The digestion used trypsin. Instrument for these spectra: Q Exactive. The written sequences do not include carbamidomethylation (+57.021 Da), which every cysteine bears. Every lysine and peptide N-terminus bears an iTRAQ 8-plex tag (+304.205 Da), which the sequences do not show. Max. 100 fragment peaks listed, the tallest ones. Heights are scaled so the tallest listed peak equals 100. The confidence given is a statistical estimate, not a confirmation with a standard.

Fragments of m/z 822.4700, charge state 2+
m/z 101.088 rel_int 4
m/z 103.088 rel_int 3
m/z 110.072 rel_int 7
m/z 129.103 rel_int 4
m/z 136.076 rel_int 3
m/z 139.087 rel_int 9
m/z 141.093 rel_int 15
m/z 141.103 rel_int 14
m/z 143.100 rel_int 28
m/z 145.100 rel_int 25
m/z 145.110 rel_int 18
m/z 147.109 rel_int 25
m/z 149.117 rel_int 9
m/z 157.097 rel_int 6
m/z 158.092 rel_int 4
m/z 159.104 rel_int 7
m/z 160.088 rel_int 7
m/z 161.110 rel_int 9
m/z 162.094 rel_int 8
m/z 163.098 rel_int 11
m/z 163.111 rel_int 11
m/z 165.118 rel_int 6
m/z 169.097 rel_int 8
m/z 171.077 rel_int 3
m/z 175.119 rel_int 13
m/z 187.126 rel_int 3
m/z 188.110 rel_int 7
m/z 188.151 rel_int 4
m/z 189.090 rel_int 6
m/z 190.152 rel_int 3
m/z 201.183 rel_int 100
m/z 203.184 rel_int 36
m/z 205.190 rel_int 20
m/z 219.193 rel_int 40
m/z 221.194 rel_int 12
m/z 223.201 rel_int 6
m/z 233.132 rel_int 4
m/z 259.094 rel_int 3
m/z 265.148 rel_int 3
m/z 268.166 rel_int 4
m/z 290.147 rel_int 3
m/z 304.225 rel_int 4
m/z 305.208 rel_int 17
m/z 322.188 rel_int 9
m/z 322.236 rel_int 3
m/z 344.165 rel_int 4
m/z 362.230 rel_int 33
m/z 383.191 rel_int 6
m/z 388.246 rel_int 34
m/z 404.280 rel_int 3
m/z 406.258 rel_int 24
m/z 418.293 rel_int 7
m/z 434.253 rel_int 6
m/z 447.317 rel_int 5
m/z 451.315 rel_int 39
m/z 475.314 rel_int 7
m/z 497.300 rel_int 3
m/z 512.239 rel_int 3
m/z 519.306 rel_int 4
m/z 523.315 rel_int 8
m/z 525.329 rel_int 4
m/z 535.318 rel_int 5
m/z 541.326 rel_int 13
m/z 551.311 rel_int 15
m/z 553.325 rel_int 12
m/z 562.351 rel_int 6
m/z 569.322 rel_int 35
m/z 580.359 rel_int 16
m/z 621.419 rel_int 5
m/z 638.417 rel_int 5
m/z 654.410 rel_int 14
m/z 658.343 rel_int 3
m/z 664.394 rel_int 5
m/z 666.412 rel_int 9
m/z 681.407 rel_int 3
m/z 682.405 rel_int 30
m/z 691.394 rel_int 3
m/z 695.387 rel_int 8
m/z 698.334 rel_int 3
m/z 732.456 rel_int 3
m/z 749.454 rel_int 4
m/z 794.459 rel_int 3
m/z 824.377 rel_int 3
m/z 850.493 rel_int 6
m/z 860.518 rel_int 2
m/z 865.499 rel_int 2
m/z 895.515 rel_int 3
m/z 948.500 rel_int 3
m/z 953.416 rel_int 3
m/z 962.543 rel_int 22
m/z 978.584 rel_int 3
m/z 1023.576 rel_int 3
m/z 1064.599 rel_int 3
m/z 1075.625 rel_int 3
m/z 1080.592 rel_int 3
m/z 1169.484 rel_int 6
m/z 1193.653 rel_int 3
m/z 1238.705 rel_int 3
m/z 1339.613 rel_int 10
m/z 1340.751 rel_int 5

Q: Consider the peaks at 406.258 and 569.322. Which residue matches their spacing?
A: Gap: 163.064 | Match: tyrosine (Y) | Residue mass: 163.063

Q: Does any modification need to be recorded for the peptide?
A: No modifications to list.

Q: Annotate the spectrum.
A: 451.315: y1, 580.359: y2, 695.387: y3, 794.459: y4, 865.499: y5, 962.543: y6, 1075.625: y7, 1238.705: y8, 406.258: b1, 569.322: b2, 682.405: b3, 850.493: b5, 1064.599: b7, 562.351: y2-H2O, 551.311: b2-H2O, 664.394: b3-H2O, 541.326: a2, 654.410: a3, 268.166: internal PAV, 383.191: internal PAVD, 136.076: Y immonium

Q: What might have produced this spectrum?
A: TYLPAVDEK
Reliability: near certain
Next best: none

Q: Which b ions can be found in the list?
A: b1, b2, b3, b5 and b7.

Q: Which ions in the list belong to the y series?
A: y1, y2, y3, y4, y5, y6, y7 and y8.

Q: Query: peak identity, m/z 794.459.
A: m/z 794.459: y4, the last 4 residues (VDEK), charge 1+.